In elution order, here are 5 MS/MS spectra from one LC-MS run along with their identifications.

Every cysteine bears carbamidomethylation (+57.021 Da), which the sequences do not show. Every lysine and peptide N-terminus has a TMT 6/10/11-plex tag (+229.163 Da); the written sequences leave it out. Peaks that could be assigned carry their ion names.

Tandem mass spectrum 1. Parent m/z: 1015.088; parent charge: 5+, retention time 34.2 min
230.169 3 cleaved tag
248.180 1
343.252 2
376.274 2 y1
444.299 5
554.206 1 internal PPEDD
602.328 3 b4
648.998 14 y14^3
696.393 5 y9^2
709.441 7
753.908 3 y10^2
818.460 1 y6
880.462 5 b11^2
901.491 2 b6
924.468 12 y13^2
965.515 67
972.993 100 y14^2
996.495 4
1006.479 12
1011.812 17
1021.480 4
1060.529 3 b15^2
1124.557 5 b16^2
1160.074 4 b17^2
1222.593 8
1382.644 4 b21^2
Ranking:
1) AVSDWIDEQEKGSSEQAESDNM[Oxidation]DVPPEDDSKEGAGEQK at M+2 (85%)
Monoisotopic mass: 5068.4027 Da
Organism: Homo sapiens

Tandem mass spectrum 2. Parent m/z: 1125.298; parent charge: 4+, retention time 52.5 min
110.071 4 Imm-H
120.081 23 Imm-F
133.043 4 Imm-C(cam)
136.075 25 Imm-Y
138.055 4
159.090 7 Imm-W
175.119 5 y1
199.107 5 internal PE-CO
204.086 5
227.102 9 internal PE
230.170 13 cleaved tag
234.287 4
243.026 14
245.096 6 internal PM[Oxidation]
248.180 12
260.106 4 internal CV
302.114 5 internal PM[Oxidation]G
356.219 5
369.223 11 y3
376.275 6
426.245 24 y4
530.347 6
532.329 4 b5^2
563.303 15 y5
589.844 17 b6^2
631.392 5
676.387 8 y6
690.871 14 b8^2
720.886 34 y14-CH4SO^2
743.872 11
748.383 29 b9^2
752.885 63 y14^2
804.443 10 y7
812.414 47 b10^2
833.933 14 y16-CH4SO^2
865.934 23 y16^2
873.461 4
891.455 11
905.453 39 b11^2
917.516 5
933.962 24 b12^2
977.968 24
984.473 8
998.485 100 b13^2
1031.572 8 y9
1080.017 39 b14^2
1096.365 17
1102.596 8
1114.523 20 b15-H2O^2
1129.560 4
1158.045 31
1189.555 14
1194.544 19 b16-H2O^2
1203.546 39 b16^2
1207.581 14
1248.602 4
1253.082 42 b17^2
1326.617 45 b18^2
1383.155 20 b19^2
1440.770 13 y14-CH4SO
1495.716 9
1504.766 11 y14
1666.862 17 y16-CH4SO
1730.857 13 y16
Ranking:
1) TEFKVDSDDQWGEYSCVFLPEPM[Oxidation]GTANIQLHGPPR at M+3 (99%)
Monoisotopic mass: 4494.1666 Da
Organism: Homo sapiens

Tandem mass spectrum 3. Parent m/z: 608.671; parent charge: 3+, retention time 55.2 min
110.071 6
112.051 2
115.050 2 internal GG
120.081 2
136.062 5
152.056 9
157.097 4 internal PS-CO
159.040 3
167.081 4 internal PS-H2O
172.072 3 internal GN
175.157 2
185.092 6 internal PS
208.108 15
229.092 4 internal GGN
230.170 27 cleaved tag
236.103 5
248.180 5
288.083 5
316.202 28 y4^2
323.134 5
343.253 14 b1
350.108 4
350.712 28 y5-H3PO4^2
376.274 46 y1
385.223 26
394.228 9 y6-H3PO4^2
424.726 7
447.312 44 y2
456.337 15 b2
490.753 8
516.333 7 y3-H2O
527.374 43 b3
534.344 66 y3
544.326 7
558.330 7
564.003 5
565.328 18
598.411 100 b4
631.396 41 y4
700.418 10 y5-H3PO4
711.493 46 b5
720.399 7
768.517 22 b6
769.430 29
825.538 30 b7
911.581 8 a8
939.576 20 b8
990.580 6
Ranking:
1) LLAALGGNSS[Phospho]PSAK (98%)
Monoisotopic mass: 1822.9960 Da
Organism: Homo sapiens

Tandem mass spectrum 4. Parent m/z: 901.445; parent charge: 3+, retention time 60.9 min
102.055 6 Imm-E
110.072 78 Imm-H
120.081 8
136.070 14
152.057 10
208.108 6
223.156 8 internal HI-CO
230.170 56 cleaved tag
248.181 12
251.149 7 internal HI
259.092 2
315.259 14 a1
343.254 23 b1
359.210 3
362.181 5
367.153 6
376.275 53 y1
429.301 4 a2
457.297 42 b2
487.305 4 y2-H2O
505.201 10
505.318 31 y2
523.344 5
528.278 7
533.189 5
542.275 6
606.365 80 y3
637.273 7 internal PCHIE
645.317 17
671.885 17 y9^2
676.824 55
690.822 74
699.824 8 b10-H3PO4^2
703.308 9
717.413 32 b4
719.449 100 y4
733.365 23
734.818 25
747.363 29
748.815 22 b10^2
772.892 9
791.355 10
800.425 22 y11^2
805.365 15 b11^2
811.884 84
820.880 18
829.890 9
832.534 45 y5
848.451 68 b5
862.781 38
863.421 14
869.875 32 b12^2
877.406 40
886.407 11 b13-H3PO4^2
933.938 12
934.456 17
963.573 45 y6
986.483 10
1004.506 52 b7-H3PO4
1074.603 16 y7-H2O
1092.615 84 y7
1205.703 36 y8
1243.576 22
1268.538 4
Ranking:
1) INPYMSS[Phospho]PCHIEMILTEK at M+1 (85%)
2) INPYMS[Phospho]SPCHIEMILTEK at M+1 (15%)
Monoisotopic mass: 2700.3132 Da
Organism: Homo sapiens

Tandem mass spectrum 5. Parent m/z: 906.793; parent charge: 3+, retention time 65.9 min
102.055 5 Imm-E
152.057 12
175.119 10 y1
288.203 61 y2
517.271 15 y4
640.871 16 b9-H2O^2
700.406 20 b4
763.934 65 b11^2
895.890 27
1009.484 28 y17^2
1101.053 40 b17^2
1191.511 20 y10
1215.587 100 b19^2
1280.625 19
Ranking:
1) EILDESLRLLDEEEATDNDLR at M+1 (90%)
Monoisotopic mass: 2716.3606 Da
Organism: Homo sapiens

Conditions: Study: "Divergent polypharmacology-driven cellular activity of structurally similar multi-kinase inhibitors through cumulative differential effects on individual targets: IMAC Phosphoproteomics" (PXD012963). Species: Homo sapiens. H1155 cells treated 3 h with 1 µM drug or DMSO; TMT 6-plex labelling, basic pH reversed-phase fractionation into 12 fractions, IMAC phosphopeptide enrichment; nano C18 LC, 120 min gradient, Q Exactive Plus data-dependent MS/MS. Recorded for this sample: strain: NCI-H1155; material: cells; health: lung cancer cell line; dose: 1 µM; time: 3 h; extract: IMAC phosphopeptide enrichment; tmt channels: DMSO vehicle, foretinib, cabozantinib (duplicates each). Proteolysis was carried out with trypsin.